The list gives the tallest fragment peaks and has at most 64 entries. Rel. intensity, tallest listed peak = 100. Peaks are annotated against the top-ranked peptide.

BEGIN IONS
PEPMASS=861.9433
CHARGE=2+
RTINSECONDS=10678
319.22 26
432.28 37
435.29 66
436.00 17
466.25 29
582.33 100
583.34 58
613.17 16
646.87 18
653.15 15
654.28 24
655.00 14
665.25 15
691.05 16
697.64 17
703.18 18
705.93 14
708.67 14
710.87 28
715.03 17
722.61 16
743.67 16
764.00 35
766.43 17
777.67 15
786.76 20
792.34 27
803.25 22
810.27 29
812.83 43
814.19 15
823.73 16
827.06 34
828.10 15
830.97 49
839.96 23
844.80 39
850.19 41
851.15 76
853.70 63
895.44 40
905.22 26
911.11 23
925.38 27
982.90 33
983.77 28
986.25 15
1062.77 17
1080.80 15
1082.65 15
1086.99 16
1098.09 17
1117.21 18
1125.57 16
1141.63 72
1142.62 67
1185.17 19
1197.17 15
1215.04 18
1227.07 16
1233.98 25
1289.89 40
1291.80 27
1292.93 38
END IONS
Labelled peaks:
- 319.22: b2
- 432.28: b3
- 435.29: y3
- 582.33: y4
- 703.18: y12^2
- 766.43: y6
- 1141.63: b10
- 1291.80: y11
Potential peptides:
#1 [Acetyl]-M[Oxidation]ELPLVTDLAFPYR: 99%
Chemical formula: C80H123N17O23S
Calculated mass: 1721.8698 Da
Bonds covered: 5 of 13
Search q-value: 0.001

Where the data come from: The sample analysed here came from Paratrimastix pyriformis. Recorded for this sample: material: cells; tmt channels: differential centrifugation subcellular fractions (LOPIT). The protease here was trypsin. MS/MS on Orbitrap Fusion, fragmentation by CID. Fragments were measured at unit resolution, so match them within 0.5 m/z.